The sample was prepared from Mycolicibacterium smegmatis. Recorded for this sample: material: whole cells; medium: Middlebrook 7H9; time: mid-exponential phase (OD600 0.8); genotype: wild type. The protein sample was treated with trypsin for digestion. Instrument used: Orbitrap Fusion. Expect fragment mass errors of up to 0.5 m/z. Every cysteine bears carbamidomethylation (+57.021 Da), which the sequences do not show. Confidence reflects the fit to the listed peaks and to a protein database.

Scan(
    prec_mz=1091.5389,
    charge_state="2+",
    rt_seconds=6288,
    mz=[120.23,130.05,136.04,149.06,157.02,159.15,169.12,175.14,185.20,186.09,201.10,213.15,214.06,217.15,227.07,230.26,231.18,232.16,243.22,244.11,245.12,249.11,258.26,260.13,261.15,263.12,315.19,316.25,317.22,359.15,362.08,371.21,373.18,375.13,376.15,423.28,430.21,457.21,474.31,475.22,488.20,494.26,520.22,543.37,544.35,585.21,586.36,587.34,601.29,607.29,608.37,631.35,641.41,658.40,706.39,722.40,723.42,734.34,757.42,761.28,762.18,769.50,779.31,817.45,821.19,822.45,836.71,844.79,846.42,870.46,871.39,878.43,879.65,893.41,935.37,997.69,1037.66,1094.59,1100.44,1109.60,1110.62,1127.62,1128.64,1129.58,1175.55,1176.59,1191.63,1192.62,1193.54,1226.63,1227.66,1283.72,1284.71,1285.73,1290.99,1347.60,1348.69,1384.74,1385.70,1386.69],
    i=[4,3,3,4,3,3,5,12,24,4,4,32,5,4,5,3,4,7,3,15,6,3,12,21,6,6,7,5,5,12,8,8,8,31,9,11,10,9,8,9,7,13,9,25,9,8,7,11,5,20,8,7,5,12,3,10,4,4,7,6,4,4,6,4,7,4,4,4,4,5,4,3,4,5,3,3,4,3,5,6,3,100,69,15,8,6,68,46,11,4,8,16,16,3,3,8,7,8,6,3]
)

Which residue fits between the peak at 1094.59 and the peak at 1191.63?
The step is 97.04; proline (P) has residue mass 97.05 and matches it.

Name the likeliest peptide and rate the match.
VIMQDFTGVPCIVDLATM(ox)R
ID confidence: firm, 99%

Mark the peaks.
  120.23 imm. F
  175.14 y1
  185.20 a2
  213.15 b2
  423.28 y3
  494.26 y4
  587.34 b5
  607.29 y5
  608.37 y5 isotope
  706.39 a6
  722.40 y6
  723.42 y6 isotope
  734.34 b6
  817.45 b7-H2O
  1094.59 y9
  1191.63 y10
  1192.62 y10 isotope

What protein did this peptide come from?
Aconitate hydratase A (acnA, A0QX20), residues 89 to 107.

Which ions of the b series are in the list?
b2, b5 and b6.

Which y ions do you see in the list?
y1, y3, y4, y5, y6, y9 and y10.

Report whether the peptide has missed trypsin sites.
Count: 0.